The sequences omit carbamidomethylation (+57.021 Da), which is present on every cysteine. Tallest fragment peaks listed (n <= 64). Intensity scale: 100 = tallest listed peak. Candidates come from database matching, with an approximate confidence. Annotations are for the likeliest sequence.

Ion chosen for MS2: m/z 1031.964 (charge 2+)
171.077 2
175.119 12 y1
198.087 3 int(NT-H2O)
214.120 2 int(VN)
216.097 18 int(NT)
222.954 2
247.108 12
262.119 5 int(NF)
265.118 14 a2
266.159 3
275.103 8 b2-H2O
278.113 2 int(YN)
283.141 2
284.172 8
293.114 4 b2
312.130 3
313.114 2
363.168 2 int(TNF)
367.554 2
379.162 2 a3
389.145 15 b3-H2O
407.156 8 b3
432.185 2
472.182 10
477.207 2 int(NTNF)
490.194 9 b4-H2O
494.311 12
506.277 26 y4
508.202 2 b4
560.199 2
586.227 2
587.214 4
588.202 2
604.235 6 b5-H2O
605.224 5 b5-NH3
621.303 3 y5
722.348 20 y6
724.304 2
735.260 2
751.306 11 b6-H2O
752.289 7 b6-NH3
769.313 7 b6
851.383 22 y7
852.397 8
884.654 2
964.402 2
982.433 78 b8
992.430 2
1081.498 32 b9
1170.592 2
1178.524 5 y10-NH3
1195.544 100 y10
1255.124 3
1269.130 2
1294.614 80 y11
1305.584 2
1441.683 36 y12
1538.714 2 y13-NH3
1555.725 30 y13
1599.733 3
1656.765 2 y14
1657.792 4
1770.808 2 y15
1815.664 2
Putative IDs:
#1 EYNTNFVNVMETDSMLR, very strong
Molecular formula: C87H135N23O31S2
Monoisotopic mass: 2061.9136 Da
Backbone bonds with an ion: 13 of 16
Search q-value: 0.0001
Protein: succinate dehydrogenase (sdhA, A0A060HMQ1)
Protein's organism: Nitrososphaera viennensis
Measured neutral mass: 2061.913 Da

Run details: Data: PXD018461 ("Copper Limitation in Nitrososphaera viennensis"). Derived from Nitrososphaera viennensis EN76. Digestion was done with trypsin. Acquired on Q Exactive Plus. Fragments with a clear isotope pattern were recalculated as singly charged ions.